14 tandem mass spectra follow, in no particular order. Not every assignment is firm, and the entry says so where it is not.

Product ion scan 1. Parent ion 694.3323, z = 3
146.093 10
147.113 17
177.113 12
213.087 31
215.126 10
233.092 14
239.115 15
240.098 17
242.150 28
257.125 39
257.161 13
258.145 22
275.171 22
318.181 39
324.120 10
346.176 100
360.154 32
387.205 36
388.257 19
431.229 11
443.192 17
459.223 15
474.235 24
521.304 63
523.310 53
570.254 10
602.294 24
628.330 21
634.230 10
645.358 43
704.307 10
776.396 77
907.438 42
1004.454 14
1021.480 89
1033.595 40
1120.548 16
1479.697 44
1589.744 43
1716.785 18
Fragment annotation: b3 = 346.18, y8 = 1021.48, y6 = 776.40, y12 = 1479.70, y13-18 = 1589.74, y5 = 645.36, y7 = 907.44, internal-QQ = 257.13, a3 = 318.18, internal-PDF = 360.15, internal-PD = 213.09, internal-LQ = 242.15, b4 = 474.24, b5 = 602.29, y2 = 275.17, y2-17 = 258.15, y5-17 = 628.33, y3 = 388.26, y1 = 147.11, y9 = 1120.55, internal-PDFV = 459.22, b2 = 233.09, y8-17 = 1004.45, y2-18 = 257.16, internal-PDFVNM = 704.31
Rank 1: (fo)-GFLQQPDFVNMMQEIQK, 85% or something unlisted, 15%
Modified residues: formylation on the N-terminus; Monoisotopic mass: 2079.9758 Da; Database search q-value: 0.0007; Residues the ladder does not order: G1-F2, P6-F8, Q13-E14

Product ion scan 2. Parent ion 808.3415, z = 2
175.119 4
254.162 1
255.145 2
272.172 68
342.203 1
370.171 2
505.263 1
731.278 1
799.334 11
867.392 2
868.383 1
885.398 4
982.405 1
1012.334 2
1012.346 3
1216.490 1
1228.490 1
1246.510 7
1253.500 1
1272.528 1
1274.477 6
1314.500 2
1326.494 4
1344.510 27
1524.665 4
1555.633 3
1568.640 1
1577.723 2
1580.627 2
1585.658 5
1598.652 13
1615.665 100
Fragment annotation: precursor = 1615.67, y2 = 272.17, b11 = 1344.51, precursor-18^2+ = 799.33, y10 = 1274.48, y1 = 175.12, b11-18 = 1326.49, y8 = 1012.35, y3-17 = 370.17, y2-17 = 255.15, y6-17 = 731.28, b7 = 868.38, b3 = 342.20, y2-18 = 254.16, b4 = 505.26
Rank 1: IVEYVPENSC(cam)DPR plus a calcium ion in place of two protons (+37.947 Da), site not determined, 90%

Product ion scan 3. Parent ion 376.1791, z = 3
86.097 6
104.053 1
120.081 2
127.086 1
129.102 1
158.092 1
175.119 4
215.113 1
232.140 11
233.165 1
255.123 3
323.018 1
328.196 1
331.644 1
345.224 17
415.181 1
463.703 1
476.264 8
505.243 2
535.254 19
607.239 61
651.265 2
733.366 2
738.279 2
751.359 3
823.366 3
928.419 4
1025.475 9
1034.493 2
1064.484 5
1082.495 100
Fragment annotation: y3 = 345.22, y2 = 232.14, y9 = 1025.48, y4 = 476.26, Imm-L/I = 86.10, y8 = 928.42, y1 = 175.12, b6 = 651.27, y2-17 = 215.11, Imm-M = 104.05, y1-17 = 158.09, y7^2+ = 415.18, y3-17 = 328.20
Rank 1: TPVSLDMLGR with a calcium ion in place of two protons (+37.947 Da); the site is not settled, 90%

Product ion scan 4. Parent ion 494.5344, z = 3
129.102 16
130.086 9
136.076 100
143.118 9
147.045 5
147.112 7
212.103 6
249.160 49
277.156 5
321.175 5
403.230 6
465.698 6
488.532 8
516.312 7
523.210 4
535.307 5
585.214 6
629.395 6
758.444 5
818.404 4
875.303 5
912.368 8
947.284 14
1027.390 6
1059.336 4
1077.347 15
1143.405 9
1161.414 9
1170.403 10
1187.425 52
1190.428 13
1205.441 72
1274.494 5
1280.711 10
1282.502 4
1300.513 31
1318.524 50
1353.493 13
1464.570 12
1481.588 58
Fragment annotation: Imm-Y = 136.08, y10 = 1205.44, precursor = 1481.59, y10-18 = 1187.43, y11 = 1318.52, a2 = 249.16, y11-18 = 1300.51, y1-18 = 129.10, b7 = 947.28, y1-17 = 130.09, b9-18 = 1143.41, b9 = 1161.41, precursor-18^3+ = 488.53, y1 = 147.11, y9-18 = 1027.39, y3 = 321.18, b2 = 277.16, y5 = 535.31, y9^2+ = 523.21
Rank 1: YIC(cam)DNQDTISSK plus a calcium ion in place of two protons (+37.947 Da), site not determined, 90%

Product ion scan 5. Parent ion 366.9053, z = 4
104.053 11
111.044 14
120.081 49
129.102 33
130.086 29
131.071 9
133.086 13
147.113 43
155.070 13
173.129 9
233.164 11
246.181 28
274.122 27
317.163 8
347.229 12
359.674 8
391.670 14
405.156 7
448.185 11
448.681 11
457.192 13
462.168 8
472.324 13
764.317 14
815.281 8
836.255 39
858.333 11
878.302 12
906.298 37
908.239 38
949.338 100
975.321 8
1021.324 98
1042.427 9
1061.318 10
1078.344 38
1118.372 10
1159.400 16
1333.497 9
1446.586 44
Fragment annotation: b8 = 1021.32, Imm-F = 120.08, y1 = 147.11, y1-18 = 129.10, y1-17 = 130.09, y2 = 246.18, b2 = 274.12, y7^2+ = 391.67, y7-18 = 764.32, y8^2+ = 457.19, y3 = 347.23, y8-18^2+ = 448.19, y8-17^2+ = 448.68, Imm-M = 104.05, b9 = 1118.37, y9-18 = 1042.43, y11-18 = 1333.50
Rank 1: IC(cam)MFMANDPTVK, carrying a calcium ion in place of two protons (+37.947 Da) at an undetermined site, 90%

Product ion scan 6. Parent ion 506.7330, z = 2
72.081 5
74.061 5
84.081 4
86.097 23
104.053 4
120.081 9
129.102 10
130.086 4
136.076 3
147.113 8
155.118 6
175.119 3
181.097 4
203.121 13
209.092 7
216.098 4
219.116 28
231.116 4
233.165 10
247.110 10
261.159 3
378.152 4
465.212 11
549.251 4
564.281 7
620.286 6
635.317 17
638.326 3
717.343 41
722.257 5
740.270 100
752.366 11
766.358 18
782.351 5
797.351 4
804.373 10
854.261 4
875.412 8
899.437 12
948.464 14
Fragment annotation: y6 = 635.32, a2 = 203.12, y4 = 465.21, y1-18 = 129.10, y1 = 147.11, y5 = 564.28, y7 = 782.35, Imm-V = 72.08, b3 = 378.15, b2 = 231.12, Imm-M = 104.05, y1-17 = 130.09, Imm-K-17 = 84.08
Rank 1: MVM(ox)AVSC(cam)AK, 90%
Modified residues: oxidation on M3 and carbamidomethylation on C7; Monoisotopic mass: 1011.4551 Da; Residues the ladder does not order: M1-V2, S6-A8

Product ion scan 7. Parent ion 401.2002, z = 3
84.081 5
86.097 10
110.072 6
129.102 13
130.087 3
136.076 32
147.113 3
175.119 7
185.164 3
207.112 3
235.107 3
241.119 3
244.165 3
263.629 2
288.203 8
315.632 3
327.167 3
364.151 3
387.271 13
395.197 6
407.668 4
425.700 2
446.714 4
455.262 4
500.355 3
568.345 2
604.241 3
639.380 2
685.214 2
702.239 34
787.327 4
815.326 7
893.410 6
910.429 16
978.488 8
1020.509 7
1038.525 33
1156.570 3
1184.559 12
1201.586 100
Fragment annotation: precursor = 1201.59, b5 = 702.24, y8 = 1038.53, Imm-Y = 136.08, y7 = 910.43, y3 = 387.27, Imm-L/I = 86.10, y2 = 288.20, y8-18 = 1020.51, b6 = 815.33, y1 = 175.12, precursor-18^3+ = 395.20, y7-17 = 893.41, Imm-K-17 = 84.08, y7-18^2+ = 446.71, a6 = 787.33, y4 = 500.36, y5^2+ = 327.17, b5-17 = 685.21
Rank 1: YKQEDIVLR + a calcium ion in place of two protons (+37.947 Da) (site open), 90%

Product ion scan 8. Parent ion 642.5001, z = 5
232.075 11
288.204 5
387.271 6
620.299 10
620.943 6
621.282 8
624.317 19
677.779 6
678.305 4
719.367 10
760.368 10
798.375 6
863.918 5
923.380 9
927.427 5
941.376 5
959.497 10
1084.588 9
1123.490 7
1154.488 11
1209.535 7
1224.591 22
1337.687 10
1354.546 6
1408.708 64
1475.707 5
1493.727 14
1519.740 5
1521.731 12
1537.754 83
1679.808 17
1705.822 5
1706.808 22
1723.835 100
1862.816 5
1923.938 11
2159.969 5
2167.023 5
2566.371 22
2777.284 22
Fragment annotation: -
Rank 1: unknown

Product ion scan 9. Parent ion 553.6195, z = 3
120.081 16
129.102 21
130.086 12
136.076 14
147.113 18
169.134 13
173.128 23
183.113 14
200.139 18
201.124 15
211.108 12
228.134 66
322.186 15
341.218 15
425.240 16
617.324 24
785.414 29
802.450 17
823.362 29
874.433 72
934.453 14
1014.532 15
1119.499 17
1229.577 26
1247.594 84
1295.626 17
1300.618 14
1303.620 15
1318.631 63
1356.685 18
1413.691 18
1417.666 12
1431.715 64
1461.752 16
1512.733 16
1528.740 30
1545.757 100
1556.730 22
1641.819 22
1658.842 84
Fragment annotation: y15 = 1545.76, y12 = 1247.59, precursor = 1658.84, b8 = 874.43, b2 = 228.13, y14 = 1431.72, y13 = 1318.63, y15-17 = 1528.74, y8 = 785.41, y12-18 = 1229.58, y6 = 617.32, y1-18 = 129.10, a2 = 200.14, y1 = 147.11, b13-18 = 1295.63, b15 = 1512.73, b3 = 341.22, y13-18 = 1300.62, y1-17 = 130.09, b2-17 = 211.11
Rank 1: INIAPVLDPAPSSAQK with a calcium ion in place of two protons (+37.947 Da) (unlocalised), 40% or something unlisted, 60%

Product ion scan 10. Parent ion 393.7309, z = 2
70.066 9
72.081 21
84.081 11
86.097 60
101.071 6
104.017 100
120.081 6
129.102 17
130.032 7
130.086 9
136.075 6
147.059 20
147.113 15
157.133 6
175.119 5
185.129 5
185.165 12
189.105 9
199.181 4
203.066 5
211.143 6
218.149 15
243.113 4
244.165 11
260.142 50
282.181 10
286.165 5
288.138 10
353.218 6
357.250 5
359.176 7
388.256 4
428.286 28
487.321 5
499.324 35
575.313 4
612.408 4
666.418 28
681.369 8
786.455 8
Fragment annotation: -
Rank 1: none found

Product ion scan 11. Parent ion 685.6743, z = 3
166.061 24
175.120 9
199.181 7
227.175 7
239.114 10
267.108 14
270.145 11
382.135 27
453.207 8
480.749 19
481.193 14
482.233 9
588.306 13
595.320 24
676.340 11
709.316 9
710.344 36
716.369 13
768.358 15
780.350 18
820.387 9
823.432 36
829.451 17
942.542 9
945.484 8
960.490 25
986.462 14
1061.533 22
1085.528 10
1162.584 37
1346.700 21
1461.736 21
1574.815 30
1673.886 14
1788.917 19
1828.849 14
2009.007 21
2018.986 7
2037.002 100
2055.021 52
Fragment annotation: precursor = 2055.02, y10 = 1162.58, y7 = 823.43, y6 = 710.34, y14 = 1574.82, b3 = 382.14, y8 = 960.49, b1 = 166.06, y5 = 595.32, y9 = 1061.53, y12 = 1346.70, y13 = 1461.74, y8^2+ = 480.75, y16 = 1788.92, b7 = 780.35, y15 = 1673.89, b2 = 267.11, a2 = 239.11, y4 = 482.23, b6 = 709.32, y1 = 175.12, y17^2+ = 945.48
Rank 1: (fo)-HTDVLDAITTHLDIGSYR, 85% or something unlisted, 15%
Modified residues: formylation on the N-terminus; Monoisotopic mass: 2054.0069 Da; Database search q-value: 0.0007; Residues the ladder does not order: G15-Y17

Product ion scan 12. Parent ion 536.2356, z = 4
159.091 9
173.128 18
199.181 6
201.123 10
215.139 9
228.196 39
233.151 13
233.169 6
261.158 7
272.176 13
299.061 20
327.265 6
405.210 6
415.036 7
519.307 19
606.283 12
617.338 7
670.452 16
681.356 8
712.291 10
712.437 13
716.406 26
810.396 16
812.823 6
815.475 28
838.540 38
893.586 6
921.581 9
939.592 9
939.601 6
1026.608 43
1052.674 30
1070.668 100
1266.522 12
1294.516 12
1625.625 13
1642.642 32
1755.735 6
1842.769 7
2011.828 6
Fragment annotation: y15 = 1642.64, y15-17 = 1625.63, a2 = 272.18, y6 = 606.28, b11 = 1294.52, a11 = 1266.52, b12^2+ = 712.29, Imm-W = 159.09, y2 = 261.16, y17 = 1842.77, y18-17 = 2011.83, y15-18^2+ = 812.82, y16 = 1755.74, y4 = 405.21
Rank 1: LWSLSSGDC(cam)IHELSNSGNK + a calcium ion in place of two protons (+37.947 Da) (site open), 40% or something unlisted, 60%

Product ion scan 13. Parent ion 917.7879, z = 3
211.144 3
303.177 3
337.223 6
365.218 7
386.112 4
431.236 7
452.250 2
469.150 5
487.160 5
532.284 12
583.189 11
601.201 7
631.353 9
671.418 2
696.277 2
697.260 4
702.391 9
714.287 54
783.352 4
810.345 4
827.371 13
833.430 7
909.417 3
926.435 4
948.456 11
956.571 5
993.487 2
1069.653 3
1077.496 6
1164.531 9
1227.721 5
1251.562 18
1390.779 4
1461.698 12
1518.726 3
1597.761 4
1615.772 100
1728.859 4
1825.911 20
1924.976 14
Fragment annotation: y17 = 1615.77, b7 = 714.29, y19 = 1825.91, y13 = 1251.56, y20 = 1924.98, b8 = 827.37, y6 = 532.28, y15 = 1461.70, b6-18 = 583.19, y10 = 948.46, y12 = 1164.53, y8 = 702.39, y7 = 631.35, b6 = 601.20, internal-PLPG = 365.22, y9 = 833.43, y5 = 431.24, y11 = 1077.50, b5-18 = 469.15, b5 = 487.16, y18 = 1728.86, b7-17 = 697.26, b8-17 = 810.35, y17-18 = 1597.76, b4 = 386.11, b9 = 926.44, b9-17 = 909.42, internal-PL = 211.14, y3 = 303.18, y16 = 1518.73, b7-18 = 696.28, internal-PGPIS = 452.25
Rank 1: C(pyrocam)ANGTNLLVPLPGPISSEDMAVTGAGAR, 70% or something unlisted, 30%

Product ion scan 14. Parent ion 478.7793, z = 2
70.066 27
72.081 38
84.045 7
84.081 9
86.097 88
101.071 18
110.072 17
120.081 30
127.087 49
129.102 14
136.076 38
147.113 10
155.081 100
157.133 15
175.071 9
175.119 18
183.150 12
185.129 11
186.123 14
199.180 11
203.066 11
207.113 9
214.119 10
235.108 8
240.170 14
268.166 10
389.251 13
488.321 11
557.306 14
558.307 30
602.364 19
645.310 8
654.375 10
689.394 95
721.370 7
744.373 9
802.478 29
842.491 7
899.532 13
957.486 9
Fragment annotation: b2 = 155.08, y6 = 689.39, Imm-L/I = 86.10, a2 = 127.09, Imm-V = 72.08, y7 = 802.48, Imm-P = 70.07, y5 = 602.36, y1 = 175.12, internal-NV-28 = 186.12, a3 = 240.17, y8 = 899.53, y3 = 389.25, y4 = 488.32, internal-NV = 214.12, b3 = 268.17
Rank 1: GPISNVTLR, 99%
Modified residues: none; Monoisotopic mass: 955.5451 Da; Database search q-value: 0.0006; Specificity: one end was not made by the enzyme; Residues the ladder does not order: T7-L8

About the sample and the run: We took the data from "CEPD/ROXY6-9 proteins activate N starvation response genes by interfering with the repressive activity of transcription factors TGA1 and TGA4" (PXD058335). The sample was taken from Arabidopsis thaliana. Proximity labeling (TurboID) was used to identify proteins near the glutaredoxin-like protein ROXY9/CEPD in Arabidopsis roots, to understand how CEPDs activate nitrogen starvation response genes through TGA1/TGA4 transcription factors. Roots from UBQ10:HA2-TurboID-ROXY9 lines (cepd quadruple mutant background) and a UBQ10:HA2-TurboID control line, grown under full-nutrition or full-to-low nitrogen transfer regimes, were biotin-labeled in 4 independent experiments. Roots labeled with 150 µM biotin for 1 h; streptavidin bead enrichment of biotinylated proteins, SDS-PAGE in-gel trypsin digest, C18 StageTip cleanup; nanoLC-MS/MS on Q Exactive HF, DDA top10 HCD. Proteins were subjected to digestion with trypsin. Instrument for these spectra: Q Exactive HF. Processing: isotope clusters collapsed and converted to charge 1; other peaks left as measured.